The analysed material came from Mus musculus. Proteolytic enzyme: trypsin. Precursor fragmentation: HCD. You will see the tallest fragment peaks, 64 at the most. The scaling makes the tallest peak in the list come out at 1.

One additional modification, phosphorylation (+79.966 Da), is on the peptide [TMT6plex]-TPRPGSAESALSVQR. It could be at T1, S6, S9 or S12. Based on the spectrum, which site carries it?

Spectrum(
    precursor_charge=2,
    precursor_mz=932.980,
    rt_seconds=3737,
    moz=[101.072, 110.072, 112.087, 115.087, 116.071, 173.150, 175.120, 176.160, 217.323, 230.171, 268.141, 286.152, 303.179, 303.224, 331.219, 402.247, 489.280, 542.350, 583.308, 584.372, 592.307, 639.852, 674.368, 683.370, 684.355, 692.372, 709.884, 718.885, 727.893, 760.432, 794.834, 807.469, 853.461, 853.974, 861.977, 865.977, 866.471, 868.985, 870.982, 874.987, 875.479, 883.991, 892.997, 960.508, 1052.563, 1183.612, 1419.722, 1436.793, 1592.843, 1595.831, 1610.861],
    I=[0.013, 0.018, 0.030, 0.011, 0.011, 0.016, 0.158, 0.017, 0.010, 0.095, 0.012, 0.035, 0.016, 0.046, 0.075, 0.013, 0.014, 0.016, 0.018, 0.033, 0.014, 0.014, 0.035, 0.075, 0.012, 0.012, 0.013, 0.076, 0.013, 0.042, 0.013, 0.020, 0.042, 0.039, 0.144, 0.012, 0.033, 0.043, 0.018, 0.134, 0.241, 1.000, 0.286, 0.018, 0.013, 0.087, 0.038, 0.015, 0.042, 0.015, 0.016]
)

A modification at S6 accounts for y7 at 760.432 and y9 at 960.508, whereas one at S9 does not. The evidence from b1 at 331.219 and b3 at 584.372 fits S6 and not T1. S6 fits y4 at 489.280, y7 at 760.432 and y9 at 960.508; the alternative, S12, fails to. It is on S6, making the peptide [TMT6plex]-TPRPGS[Phospho]AESALSVQR.

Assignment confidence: almost certain, 99%
Fragment matches: 101.07 Imm-Q; 112.09 Imm-R-NH3; 175.12 y1; 230.17 tag ion; 286.15 y2-NH3; 303.18 y2; 303.22 a1; 331.22 b1; 402.25 y3; 489.28 y4; 583.31 b10-H3PO4++; 584.37 b3; 592.31 y12-H3PO4++; 639.85 b11-H3PO4++; 683.37 b12-H3PO4++; 718.89 y14-H3PO4++; 760.43 y7; 807.47 b6-H3PO4; 883.99 p-H3PO4++; 960.51 y9; 1183.61 y12-H3PO4